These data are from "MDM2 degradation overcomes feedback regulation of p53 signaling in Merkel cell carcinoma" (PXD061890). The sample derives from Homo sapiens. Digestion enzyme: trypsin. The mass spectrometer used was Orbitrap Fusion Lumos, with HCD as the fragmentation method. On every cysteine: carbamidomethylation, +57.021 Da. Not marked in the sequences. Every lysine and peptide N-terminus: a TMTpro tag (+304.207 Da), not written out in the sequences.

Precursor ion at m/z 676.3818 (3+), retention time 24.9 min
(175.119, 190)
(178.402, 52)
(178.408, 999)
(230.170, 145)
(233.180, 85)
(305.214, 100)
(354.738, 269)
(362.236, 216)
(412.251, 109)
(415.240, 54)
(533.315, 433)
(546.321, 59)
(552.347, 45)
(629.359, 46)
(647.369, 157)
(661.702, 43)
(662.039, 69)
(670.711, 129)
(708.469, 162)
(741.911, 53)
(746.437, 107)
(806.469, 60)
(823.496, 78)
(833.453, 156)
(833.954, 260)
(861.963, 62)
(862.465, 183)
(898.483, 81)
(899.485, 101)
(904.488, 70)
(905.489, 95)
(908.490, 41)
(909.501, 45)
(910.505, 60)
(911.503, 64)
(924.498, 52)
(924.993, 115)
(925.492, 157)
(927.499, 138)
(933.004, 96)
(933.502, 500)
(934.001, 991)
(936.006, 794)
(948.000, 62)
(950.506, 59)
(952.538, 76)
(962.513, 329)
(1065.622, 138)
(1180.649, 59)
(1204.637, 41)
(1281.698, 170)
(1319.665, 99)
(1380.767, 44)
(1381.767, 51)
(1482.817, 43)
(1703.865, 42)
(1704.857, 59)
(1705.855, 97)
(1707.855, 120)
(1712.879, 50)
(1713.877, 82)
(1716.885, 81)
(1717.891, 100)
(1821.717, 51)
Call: GPSTVTDLEDTKR
Conf.: 99%
Molecular formula: C74[13C]14H149N19[15N]4O30; Calculated mass: 2026.1192 Da; Precursor error: +2.2 ppm; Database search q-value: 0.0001; Protein match: AP-2 complex subunit alpha-2 (AP2A2, O94973); Protein positions: 620-632; Organism: Homo sapiens; Observed mass: 2026.124 Da
What each peak is:
175.119	y1
708.469	y3
354.738	y3^2
823.496	y4
412.251	y4^2
952.538	y5
1065.622	y6
533.315	y6^2
1180.649	y7
1281.698	y8
1380.767	y9
833.453	y12^2
362.236	b1
546.321	b3
647.369	b4
746.437	b5
962.513	b7
1204.637	b9
1319.665	b10
806.469	y4-17
629.359	b4-18
670.711	parent-17^3
305.214	cleaved tag
833.954	y12^2 M+1
1381.767	y9 M+1